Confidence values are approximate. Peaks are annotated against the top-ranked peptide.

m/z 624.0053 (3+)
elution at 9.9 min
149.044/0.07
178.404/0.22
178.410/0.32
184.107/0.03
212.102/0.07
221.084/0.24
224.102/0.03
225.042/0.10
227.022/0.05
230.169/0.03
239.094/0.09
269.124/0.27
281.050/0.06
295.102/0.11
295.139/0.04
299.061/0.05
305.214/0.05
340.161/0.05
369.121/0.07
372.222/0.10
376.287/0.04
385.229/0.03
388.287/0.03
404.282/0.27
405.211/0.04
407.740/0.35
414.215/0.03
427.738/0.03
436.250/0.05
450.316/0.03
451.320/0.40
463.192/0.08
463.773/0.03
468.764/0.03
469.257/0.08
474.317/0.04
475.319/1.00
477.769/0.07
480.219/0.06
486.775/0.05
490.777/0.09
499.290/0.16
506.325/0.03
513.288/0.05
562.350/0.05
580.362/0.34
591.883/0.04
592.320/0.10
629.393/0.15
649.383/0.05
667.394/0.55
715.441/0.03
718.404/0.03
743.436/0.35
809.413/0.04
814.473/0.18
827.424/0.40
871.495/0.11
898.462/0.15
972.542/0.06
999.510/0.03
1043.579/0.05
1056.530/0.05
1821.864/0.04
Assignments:
| m/z | ion |
|---|---|
| 475.319 | b2 |
| 667.394 | y3 |
| 827.424 | y4 |
| 451.320 | y1 |
| 743.436 | b5 |
| 580.362 | y2 |
| 404.282 | b1 |
| 269.124 | PGN internal |
| 814.473 | b6 |
| 629.393 | b4 |
| 898.462 | y5 |
| 871.495 | b7 |
| 972.542 | b8 |
| 1056.530 | y7 |
| 305.214 | whole tag |
| 340.161 | APGN internal |
| 1043.579 | b9 |
| 649.383 | y3-H2O |
| 562.350 | y2-H2O |
| 809.413 | y4-H2O |
| 405.211 | y4-H2O++ |
| 376.287 | a1 |
| 715.441 | a5 |
| 414.215 | y4++ |
| 999.510 | y6 |
Best candidate: [TMTpro]-VAPGNAGTAC[Carbamidomethyl]SEK[TMTpro] (confident)
Calculated mass: 1868.9911 Da; Precursor mass error: +1.6 ppm; Share of listed intensity explained: 60%; Cleavages seen: 11 of 12; Observed mass: 1868.994 Da; Peptide ends: one end was not made by the enzyme; Order not shown by the fragments: P3-G4

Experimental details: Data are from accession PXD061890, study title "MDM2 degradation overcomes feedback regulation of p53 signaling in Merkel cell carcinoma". Organism(s): Homo sapiens. Protease for the digest: trypsin. The instrument in this experiment was Orbitrap Fusion Lumos; ions were fragmented by HCD.